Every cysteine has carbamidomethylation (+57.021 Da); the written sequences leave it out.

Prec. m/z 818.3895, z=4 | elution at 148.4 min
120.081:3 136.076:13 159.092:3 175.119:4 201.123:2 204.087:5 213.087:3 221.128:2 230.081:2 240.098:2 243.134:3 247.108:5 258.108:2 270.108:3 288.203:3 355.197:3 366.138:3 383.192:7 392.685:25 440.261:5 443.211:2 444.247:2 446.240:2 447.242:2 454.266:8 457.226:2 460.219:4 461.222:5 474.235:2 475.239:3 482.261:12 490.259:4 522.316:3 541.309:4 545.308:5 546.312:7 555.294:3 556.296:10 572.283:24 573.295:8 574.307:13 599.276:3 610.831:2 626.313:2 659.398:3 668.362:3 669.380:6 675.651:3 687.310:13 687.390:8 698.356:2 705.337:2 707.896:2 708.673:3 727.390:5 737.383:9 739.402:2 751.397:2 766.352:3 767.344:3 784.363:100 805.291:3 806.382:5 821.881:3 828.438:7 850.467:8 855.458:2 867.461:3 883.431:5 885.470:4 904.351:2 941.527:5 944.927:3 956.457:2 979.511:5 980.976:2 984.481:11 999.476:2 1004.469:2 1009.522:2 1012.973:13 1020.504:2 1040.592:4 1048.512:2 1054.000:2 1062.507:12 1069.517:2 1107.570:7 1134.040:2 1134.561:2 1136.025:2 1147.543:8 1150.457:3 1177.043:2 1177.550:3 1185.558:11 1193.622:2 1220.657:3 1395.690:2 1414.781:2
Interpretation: VPDGLPSALEQLYM[+15.9949]EHNNVYTVPDSYFR, 99%
Elemental formula: C147H216N36O47S; Calculated mass: 3269.5339 Da; Error: -1.5 ppm; Intensity explained: 60%; Bond coverage: 15 of 27; Protein match: Fibromodulin (FMOD, Q06828); Location: 238-265; Organism: Homo sapiens; Neutral mass: 3269.529 Da
Fragment annotation:
175.12	y1
572.28	y4
687.31	y5
784.36	y6
392.69	y6^2
883.43	y7
984.48	y8
1147.54	y9
806.38	y13^2
482.26	b5
737.38	b8
850.47	b9
979.51	b10
1107.57	b11
1220.66	b12
1012.97	b18^2
1062.51	b19^2
766.35	y6-18
767.34	y6-17
1004.47	b18-17^2
1054.00	b19-17^2
1185.56	b21-18^2
454.27	a5
201.12	int TV
213.09	int PD
240.10	int EQ-18
243.13	int LE
258.11	int EQ
270.11	int PDG
355.20	int GLPS
383.19	int PDGL
626.31	int PSALEQ
120.08	immonium F
136.08	immonium Y

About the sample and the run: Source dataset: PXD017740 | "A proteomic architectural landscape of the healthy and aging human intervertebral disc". In terms of species, the sample is from Homo sapiens. The sample: material: intervertebral disc; extract: 4M guanidine hydrochloride extract, tryptic peptides; fraction: high pH reversed-phase fraction 2. The proteins were cleaved with trypsin. Acquired on Orbitrap Fusion Lumos with HCD.